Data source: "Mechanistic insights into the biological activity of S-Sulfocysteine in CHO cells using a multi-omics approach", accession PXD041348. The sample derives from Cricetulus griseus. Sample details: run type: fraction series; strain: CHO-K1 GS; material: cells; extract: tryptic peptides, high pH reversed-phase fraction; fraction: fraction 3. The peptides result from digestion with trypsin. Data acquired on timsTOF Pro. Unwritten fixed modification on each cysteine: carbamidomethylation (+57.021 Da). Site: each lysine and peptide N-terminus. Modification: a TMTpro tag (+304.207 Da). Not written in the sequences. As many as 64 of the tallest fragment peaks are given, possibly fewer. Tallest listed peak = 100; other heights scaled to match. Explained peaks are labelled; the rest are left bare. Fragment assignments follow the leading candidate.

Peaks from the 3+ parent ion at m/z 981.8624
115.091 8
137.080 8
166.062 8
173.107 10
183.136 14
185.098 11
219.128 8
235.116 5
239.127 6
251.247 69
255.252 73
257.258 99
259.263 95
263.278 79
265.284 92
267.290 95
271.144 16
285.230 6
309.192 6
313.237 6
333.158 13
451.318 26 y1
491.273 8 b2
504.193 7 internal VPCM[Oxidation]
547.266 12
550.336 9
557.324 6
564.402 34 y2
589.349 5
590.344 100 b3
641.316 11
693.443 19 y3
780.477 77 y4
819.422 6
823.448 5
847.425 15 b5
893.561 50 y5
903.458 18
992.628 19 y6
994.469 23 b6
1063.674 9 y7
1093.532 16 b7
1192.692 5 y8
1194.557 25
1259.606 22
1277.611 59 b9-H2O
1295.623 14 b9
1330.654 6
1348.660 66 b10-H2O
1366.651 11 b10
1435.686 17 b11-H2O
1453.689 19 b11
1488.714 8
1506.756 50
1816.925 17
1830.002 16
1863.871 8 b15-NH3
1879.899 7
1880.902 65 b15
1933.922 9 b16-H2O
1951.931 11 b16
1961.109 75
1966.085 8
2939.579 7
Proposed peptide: GEVPCM[Oxidation]VTTASALNEAVLSELK 99%
PTMs: oxidation on M6 | Elemental formula: C114[13C]14H217N27[15N]4O42S2 | Theoretical neutral mass: 2942.5590 Da | Mass error: +2.2 ppm | Share of listed intensity explained: 40% | Neutral mass: 2942.565 Da | Residues whose order the peaks leave open: G1-E2, P4-C5, A12-N14